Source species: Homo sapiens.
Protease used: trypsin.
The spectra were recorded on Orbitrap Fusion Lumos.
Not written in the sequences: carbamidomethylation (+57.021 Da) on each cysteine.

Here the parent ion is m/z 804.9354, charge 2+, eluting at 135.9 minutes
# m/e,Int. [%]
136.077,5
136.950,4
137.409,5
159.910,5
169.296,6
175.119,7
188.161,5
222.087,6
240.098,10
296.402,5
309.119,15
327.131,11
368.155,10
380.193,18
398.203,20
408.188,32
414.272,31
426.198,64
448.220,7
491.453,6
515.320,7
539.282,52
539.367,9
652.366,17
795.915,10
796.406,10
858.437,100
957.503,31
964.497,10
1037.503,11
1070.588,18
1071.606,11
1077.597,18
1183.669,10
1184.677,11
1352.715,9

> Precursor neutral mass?
The value is 1607.856 Da, the product of (m/z − 1.00728) and 2.

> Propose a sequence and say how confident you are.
{"(pyro)-QQSVLLVPMDTPGIK": "99%"}

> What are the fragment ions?
y8 = 858.44, b4 = 426.20, b5 = 539.28, b4-H2O = 408.19, y4 = 414.27, y9 = 957.50, a4 = 398.20, y10 = 1070.59, b6 = 652.37, b3-H2O = 309.12, y11 iso1 = 1184.68, b3 = 327.13, y11 = 1183.67, b2 = 240.10, y5 = 515.32, b2-H2O = 222.09